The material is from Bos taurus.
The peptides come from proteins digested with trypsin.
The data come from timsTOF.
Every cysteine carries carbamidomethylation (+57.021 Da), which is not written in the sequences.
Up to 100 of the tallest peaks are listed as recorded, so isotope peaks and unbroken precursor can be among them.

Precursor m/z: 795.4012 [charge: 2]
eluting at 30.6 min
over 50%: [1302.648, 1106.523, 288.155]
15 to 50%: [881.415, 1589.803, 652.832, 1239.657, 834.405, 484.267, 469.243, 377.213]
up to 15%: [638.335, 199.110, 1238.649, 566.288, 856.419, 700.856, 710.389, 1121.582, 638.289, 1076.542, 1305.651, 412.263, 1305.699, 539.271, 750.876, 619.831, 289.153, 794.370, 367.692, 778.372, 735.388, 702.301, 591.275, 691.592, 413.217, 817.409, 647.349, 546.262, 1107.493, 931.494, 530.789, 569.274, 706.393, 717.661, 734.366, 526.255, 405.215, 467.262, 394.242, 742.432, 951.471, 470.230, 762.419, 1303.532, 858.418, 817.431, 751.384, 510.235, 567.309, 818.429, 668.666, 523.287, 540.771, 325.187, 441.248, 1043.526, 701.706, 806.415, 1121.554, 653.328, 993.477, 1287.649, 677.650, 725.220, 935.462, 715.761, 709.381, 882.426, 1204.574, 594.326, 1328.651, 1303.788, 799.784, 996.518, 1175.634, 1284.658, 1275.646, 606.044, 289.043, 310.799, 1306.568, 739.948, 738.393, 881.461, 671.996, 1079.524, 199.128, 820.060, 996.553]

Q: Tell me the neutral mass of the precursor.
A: 1588.788 Da, found by subtracting 1.00728 from the m/z and multiplying the difference by 2.

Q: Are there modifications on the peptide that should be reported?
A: Yes, namely oxidation on M9.

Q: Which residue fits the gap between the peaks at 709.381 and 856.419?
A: The gap equals 147.038 and corresponds to methionine (M) with oxidation, which has a residue mass of 147.035.

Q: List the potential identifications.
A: GGKPEPPAM[Oxidation]PQPVPTA (0.99)

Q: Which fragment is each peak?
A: [(288.155, "y(3)+"), (325.187, "internal QPV"), (367.692, "b(8)++"), (469.243, "b(5)+"), (484.267, "y(5)+"), (510.235, "internal PPAM[Oxidation]P"), (566.288, "b(6)+"), (594.326, "y(6)-H2O+"), (638.289, "internal PPAM[Oxidation]PQ"), (709.381, "y(7)+"), (750.876, "b(15)++"), (751.384, "b(15)++ 13C"), (856.419, "y(8)+"), (881.415, "b(9)+"), (882.426, "b(9)+ 13C"), (1106.523, "b(11)+"), (1121.554, "y(11)+"), (1238.649, "b(13)-CH4SO+"), (1302.648, "b(13)+")]

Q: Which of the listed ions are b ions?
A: b5, b6, b8, b9, b11, b13 and b15.